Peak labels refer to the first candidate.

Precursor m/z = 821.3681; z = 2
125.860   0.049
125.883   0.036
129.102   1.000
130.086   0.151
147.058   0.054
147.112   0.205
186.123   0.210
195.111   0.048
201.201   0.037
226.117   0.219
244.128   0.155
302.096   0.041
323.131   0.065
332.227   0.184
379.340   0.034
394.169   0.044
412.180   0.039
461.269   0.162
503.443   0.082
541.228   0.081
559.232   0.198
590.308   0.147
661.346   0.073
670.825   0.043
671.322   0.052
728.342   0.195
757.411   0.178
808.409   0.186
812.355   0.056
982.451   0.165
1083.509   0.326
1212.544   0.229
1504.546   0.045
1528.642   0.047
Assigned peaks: 129.102 y1-H2O | 130.086 y1-NH3 | 147.112 y1 | 186.123 int. GK | 244.128 int. DK | 302.096 b3 | 332.227 y3 | 412.180 b4-H2O | 461.269 y4 | 541.228 b5-H2O | 559.232 b5 | 590.308 y5 | 661.346 y6 | 670.825 y11 2+ | 671.322 y11 2+ M+1 | 728.342 y12 2+ | 808.409 y7 | 812.355 p-H2O 2+ | 982.451 y8 | 1083.509 y9 | 1212.544 y10
Putative peptide: ADDKETC(pam)FAEEGKK, 90%
Mods: propionamide on C7
Explained intensity: 81%
Backbone bonds with an ion: 11 of 13
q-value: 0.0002
From protein: Albumin (ALB, P02768)
Location: 585-598
Stretches of unproven order: A1-D2, G12-K13

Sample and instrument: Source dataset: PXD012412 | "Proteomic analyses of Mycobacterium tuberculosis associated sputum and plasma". Species in the dataset: Mycobacterium tuberculosis and Homo sapiens. Digested with trypsin. Run on Q Exactive, fragmented with HCD.